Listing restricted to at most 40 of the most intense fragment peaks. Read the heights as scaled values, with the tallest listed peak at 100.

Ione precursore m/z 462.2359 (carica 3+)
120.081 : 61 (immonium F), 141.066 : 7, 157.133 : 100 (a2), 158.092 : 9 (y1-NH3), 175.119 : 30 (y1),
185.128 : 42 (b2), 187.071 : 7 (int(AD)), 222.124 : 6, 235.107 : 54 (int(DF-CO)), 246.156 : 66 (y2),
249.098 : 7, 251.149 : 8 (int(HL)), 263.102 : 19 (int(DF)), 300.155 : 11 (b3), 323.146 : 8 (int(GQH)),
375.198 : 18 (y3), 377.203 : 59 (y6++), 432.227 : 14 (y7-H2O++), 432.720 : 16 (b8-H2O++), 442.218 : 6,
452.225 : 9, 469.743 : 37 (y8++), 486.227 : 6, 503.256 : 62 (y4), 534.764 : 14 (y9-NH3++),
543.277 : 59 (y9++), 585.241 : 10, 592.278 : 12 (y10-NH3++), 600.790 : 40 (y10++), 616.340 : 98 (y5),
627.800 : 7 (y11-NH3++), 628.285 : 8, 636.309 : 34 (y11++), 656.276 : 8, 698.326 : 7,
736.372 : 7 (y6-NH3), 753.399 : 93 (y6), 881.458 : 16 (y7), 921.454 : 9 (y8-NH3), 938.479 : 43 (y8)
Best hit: LADFGQHLQEAR
Certainty: very strong
Modified residues: none
Precursor mass error: -2.6 ppm
Explained intensity: 93%
Bonds covered: 11 of 11
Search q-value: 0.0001
Measured neutral mass: 1383.686 Da

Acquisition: The sample is from Marchantia polymorpha. Proteolysis was carried out with trypsin. Recorded with HCD fragmentation (instrument: Orbitrap Exploris 480).